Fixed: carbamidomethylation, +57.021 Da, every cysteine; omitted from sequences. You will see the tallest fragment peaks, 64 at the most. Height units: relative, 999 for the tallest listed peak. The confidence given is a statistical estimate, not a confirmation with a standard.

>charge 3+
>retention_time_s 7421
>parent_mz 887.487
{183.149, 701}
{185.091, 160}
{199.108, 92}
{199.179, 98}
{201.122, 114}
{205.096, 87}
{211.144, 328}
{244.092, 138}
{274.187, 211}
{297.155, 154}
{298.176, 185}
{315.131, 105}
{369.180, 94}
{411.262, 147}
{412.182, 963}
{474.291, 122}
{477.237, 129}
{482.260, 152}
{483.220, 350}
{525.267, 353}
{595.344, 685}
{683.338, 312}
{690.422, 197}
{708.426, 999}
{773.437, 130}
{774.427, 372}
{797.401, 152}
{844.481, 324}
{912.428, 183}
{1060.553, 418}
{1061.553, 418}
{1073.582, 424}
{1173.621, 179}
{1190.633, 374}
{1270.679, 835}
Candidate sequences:
  SPSPLLLPAQDAVTPLSEAEAVDLVK (high)
PTMs: none | Formula: C119H198N28O40 | Backbone bonds with an ion: 12 of 25 | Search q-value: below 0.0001 | Observed mass: 2659.439 Da | Residues the ladder does not order: S1-P2, S3-P4, P8-A12, V13-T14, S17-E18, E20-V22, D23-K26
Ions assigned:
183.149,internal PL-CO
185.091,b2
199.108,internal TP
201.122,internal VT
211.144,internal PL
244.092,internal QD
297.155,internal PAQ
298.176,internal SPL
315.131,internal AQD
369.180,b4
411.262,internal SPLL
412.182,internal PAQD
474.291,y4
482.260,b5
483.220,internal PAQDA
595.344,b6
690.422,b7-H2O
708.426,b7
773.437,y7
844.481,y8
1060.553,y10
1061.553,y10 isotope
1173.621,y11
1190.633,b12
1270.679,y12

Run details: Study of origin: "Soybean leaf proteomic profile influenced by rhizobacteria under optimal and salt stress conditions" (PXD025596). In terms of species, the sample is from Glycine max. The proteins had been digested by trypsin. Data were collected on Q Exactive HF.